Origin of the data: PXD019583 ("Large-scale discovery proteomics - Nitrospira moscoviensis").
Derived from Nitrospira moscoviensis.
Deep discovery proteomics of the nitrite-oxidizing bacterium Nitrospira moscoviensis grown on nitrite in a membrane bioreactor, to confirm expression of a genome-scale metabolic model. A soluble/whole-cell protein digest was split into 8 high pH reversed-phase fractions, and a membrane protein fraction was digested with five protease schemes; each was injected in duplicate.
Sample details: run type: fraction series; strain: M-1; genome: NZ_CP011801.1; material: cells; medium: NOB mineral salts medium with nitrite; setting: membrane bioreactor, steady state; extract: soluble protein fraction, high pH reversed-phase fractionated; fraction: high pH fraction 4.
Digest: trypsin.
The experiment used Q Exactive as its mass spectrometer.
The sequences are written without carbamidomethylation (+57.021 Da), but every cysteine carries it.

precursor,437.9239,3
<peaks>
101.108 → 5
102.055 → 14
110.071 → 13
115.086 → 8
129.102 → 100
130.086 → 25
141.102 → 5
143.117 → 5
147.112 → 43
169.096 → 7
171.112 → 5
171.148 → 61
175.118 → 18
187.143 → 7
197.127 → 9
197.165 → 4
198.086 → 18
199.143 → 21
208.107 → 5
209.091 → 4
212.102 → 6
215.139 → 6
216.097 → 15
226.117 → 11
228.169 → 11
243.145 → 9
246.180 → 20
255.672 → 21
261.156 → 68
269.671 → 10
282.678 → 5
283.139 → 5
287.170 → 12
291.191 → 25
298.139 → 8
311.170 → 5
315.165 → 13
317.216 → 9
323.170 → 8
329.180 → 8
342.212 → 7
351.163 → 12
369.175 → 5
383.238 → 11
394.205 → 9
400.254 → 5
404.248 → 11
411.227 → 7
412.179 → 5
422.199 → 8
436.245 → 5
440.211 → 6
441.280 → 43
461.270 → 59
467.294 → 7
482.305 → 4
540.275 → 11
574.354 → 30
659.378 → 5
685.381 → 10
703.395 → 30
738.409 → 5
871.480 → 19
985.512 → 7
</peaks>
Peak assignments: 147.11 [y1 +K]; 246.18 [y2 +V]; 317.22 [y3 +A]; 404.25 [y4 +S]; 461.27 [y5 +G]; 574.35 [y6 +I]; 703.40 [y7 +E]; 871.48 [y9 +PA]; 436.25 [y9^2]; 329.18 [y10^3 +N]; 199.14 [b2 +VV]; 441.28 [b4 +KN]; 269.67 [b5^2 +P]; 738.41 [b7 +AE]; 129.10 [y1-H2O]; 130.09 [y1-NH3]; 228.17 [y2-H2O]; 685.38 [y7-H2O]; 261.16 [b5-NH3^2]; 171.15 [a2]; 141.10 [int PA-CO]; 143.12 [int IG-CO]; 169.10 [int PA]; 171.11 [int IG]; 198.09 [int GSA-H2O]; 212.10 [int NP]; 216.10 [int GSA]; 243.15 [int KN]; 283.14 [int NPA]; 298.14 [int PAE]; 315.17 [int GSAV]; 342.21 [int VKN]; 412.18 [int NPAE]; 101.11 [Imm-K]; 102.06 [Imm-E]
Candidate sequences:
1. VVKNPAEIGSAVK, 0.99
PTMs: none
Theoretical neutral mass: 1310.7558 Da
Precursor mass error: -4.5 ppm
Backbone bonds with an ion: 11 of 12
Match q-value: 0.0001
Species: Nitrospira moscoviensis
Observed mass: 1310.750 Da
Order not shown by the fragments: none